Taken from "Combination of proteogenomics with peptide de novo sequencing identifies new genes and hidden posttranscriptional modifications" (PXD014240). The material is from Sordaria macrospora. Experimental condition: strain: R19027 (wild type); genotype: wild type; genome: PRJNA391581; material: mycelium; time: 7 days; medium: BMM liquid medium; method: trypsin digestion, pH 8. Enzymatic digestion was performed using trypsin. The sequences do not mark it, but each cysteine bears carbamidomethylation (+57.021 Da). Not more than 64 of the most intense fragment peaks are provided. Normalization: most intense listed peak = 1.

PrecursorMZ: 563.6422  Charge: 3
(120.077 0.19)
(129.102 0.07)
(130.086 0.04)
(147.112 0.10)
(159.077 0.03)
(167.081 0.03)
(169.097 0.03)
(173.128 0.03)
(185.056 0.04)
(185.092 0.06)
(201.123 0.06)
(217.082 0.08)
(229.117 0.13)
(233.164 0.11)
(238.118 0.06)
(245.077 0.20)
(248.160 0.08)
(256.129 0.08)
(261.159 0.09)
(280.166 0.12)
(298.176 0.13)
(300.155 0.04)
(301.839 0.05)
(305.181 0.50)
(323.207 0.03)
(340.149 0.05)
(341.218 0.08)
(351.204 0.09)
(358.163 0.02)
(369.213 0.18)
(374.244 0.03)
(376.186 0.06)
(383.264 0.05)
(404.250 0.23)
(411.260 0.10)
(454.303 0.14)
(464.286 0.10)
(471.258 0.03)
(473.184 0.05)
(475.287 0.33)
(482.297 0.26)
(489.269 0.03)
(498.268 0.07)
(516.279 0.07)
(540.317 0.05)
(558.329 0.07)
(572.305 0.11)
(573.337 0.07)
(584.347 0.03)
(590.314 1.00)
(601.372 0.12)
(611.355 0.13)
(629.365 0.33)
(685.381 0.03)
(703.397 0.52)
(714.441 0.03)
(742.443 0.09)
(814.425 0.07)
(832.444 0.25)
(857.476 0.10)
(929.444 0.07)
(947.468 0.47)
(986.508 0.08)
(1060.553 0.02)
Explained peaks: 147.112: y1; 248.160: y2; 305.181: y3; 404.250: y4; 475.287: y5; 590.314: y6; 703.397: y7; 832.444: y8; 947.468: y9; 1060.553: y10; 169.097: b2; 256.129: b3; 369.213: b4; 482.297: b5; 629.365: b6; 742.443: b7; 857.476: b8; 129.102: y1-18; 130.086: y1-17; 572.305: y6-18; 685.381: y7-18; 814.425: y8-18; 238.118: b3-18; 351.204: b4-18; 464.286: b5-18; 611.355: b6-18; 341.218: a4; 454.303: a5; 601.372: a6; 159.077: internal-GT; 167.081: internal-PS-18; 173.128: internal-SI-28; 185.092: internal-PS; 201.123: internal-SI; 217.082: internal-DE-28; 229.117: internal-ID; 233.164: internal-IF-28; 245.077: internal-DE; 261.159: internal-IF; 280.166: internal-PSI-18; 298.176: internal-PSI; 300.155: internal-LDA; 340.149: internal-IDE-18; 358.163: internal-IDE; 374.244: internal-IIF; 376.186: internal-FID; 411.260: internal-PSII; 473.184: internal-DELD; 489.269: internal-IFID; 558.329: internal-PSIIF
Candidate peptides:
1. APSIIFIDELDAVGTK 99%
Precursor mass error: +0.9 ppm | Matched intensity: 89% | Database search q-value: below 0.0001 | Protein: 26S proteasome regulatory subunit 6A (SMACR_07333, A0A8S8ZH55) | Protein positions: 300-315 | Species: Sordaria macrospora | Observed mass: 1687.905 Da